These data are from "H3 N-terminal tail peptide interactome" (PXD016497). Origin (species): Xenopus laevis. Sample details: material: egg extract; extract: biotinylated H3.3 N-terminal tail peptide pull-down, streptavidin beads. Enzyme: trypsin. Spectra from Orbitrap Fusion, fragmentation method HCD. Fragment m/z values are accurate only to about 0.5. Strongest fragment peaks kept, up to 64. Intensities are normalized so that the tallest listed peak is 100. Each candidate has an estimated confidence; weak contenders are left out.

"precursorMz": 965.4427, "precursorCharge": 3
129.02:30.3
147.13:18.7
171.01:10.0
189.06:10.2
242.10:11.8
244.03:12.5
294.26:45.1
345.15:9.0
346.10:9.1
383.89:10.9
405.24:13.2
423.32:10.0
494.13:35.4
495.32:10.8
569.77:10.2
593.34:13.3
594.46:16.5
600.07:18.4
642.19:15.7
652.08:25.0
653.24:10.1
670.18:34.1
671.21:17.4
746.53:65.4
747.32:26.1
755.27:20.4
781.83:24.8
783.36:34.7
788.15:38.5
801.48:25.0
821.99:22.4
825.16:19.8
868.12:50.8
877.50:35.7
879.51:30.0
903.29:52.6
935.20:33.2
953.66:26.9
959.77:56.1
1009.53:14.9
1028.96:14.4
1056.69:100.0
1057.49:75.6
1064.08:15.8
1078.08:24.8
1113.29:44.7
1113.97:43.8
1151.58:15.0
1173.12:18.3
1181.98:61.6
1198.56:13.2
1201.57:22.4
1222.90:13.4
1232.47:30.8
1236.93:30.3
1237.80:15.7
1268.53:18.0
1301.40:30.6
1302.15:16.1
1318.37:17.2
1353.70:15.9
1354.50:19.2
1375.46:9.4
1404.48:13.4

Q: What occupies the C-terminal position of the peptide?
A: Lysine [K].

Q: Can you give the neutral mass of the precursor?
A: Mass (neutral) 2893.306 Da, computed as (m/z − 1.00728) × 3.

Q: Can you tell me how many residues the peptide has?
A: Residues: 26.

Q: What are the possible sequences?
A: STAGDTHLGGEDFDNRMVNHFVAEFK
Match probability: 0.99

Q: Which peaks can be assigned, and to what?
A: 147.13 y1 | 294.26 y2 | 423.32 y3 | 494.13 y4 | 593.34 y5 | 746.53 y12++ | 935.20 y15++ | 1056.69 y18++ | 1113.29 y19++ | 1181.98 y20++ | 788.15 y20+++ | 1232.47 y21++ | 821.99 y21+++ | 1318.37 y23++ | 1353.70 y24++ | 1404.48 y25++ | 189.06 b2 | 670.18 b7 | 783.36 b8 | 903.29 b17++ | 1009.53 b19++ | 1078.08 b20++ | 1151.58 b21++ | 1236.93 b23++ | 1301.40 b24++ | 868.12 b24+++ | 129.02 y1-H2O | 405.24 y3-H2O | 171.01 b2-H2O | 242.10 b3-H2O | 642.19 a7 | 755.27 a8 | 877.50 y7 or y14++ | 879.51 b10-H2O or y23+++ | 959.77 parent-H2O+++ | 495.32 y4 isotope | 671.21 b7 isotope

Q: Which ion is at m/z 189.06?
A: m/z 189.06 represents b2, namely the first 2 residues (ST), charge 1+.

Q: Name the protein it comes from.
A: Heat shock 70 kDa protein (hspa1l.S, Q8AVE2), residues 221 to 246 (shared; other genes: 3).

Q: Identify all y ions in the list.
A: y1, y2, y3, y4, y5, y12, y15, y18, y19, y20, y21, y23, y24 and y25.

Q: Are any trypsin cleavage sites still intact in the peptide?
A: Count: 1. Location: after R16.